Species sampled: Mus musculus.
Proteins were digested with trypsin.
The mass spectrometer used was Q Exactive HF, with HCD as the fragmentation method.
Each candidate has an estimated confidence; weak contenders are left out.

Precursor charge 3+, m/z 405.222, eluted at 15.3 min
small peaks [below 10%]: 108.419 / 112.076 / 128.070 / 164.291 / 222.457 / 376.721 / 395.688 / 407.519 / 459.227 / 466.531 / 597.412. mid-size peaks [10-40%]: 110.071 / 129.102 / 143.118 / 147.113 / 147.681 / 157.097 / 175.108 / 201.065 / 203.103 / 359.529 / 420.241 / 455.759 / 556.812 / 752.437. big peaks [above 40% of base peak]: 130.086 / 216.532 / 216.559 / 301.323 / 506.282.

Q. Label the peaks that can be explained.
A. 506.282 = y10 2+; 130.086 = y1-NH3; 129.102 = y1-H2O; 175.108 = a2; 455.759 = y9 2+; 203.103 = b2; 147.113 = y1; 752.437 = y7; 556.812 = y11 2+; 420.241 = y8 2+; 376.721 = y7 2+

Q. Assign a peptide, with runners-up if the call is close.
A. TTTASPRTPGPK
How sure: high, 99%

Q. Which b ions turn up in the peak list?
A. b2.

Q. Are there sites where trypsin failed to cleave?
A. Missed cleavage count: 1; located after R7.

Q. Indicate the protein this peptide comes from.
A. Microtubule-actin cross-linking factor 1, isoforms 6/7 (Macf1, Q69ZZ9), residues 3293 to 3304.